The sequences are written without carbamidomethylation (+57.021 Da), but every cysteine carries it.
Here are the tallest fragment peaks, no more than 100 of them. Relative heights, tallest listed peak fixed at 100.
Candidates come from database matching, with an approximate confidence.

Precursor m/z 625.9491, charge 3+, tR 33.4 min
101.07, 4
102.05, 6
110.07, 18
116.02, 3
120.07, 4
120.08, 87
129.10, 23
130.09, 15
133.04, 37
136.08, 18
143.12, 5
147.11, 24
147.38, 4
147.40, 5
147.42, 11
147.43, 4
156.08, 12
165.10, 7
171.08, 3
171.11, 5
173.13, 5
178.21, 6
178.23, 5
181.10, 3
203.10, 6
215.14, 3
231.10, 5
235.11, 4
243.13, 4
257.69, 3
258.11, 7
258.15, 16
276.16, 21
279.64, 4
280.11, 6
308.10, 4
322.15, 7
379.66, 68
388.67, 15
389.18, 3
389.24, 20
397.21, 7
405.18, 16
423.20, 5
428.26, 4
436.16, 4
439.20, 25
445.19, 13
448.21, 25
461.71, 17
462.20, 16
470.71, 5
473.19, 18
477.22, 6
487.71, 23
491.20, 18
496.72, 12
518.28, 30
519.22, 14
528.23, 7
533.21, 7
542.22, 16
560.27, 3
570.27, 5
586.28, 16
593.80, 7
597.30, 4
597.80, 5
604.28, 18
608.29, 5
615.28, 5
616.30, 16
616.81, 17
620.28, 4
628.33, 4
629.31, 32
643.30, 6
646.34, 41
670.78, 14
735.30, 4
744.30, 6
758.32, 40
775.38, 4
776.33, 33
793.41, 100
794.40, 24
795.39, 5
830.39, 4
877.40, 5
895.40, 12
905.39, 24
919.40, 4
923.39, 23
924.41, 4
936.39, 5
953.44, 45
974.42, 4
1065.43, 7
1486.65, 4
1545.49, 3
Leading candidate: ESHHIGDFCFQEIEK
Posterior probability: 99%
Formula: C82H118N22O27S; Monoisotopic mass: 1874.8257 Da; Matched intensity: 74%; Order not shown by the fragments: E1-S2, G6-D7
Ion assignments:
* 147.11 = y1 +K
* 276.16 = y2 +E
* 389.24 = y3 +I
* 518.28 = y4 +E
* 646.34 = y5 +Q
* 793.41 = y6 +F
* 397.21 = y6²⁺
* 953.44 = y7 +C
* 477.22 = y7²⁺
* 830.39 = y13²⁺
* 491.20 = b4
* 604.28 = b5 +I
* 776.33 = b7 +GD
* 388.67 = b7²⁺
* 923.39 = b8 +F
* 462.20 = b8²⁺
* 542.22 = b9²⁺ +C
* 744.30 = b12²⁺ +FQE
* 129.10 = y1-H2O
* 130.09 = y1-NH3
* 258.15 = y2-H2O
* 628.33 = y5-H2O
* 629.31 = y5-NH3
* 775.38 = y6-H2O
* 473.19 = b4-H2O
* 586.28 = b5-H2O
* 643.30 = b6-H2O
* 322.15 = b6-H2O²⁺
* 758.32 = b7-H2O
* 379.66 = b7-H2O²⁺
* 905.39 = b8-H2O
* 1065.43 = b9-H2O
* 533.21 = b9-H2O²⁺
* 670.78 = b11-H2O²⁺
* 735.30 = b12-H2O²⁺
* 102.05 = a1
* 895.40 = a8
* 620.28 = precursor-NH3³⁺
* 143.12 = int. IG-CO
* 171.11 = int. IG
* 215.14 = int. EI-CO
* 243.13 = int. EI
* 258.11 = int. QE
* 280.11 = int. FC-CO
* 308.10 = int. FC
* 405.18 = int. FQE
* 423.20 = int. HIGD
* 436.16 = int. CFQ
* 101.07 = Q immonium
* 110.07 = H immonium
* 120.08 = F immonium
* 133.04 = C(cam) immonium
* 389.18 = b7²⁺ iso1
* 794.40 = y6 iso1

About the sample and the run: Sample details: run type: standard; material: synthetic tryptic peptide pool. Mass spectrometer: Orbitrap Fusion ETD. Fragmentation method: HCD. Origin: chemical peptide synthesis.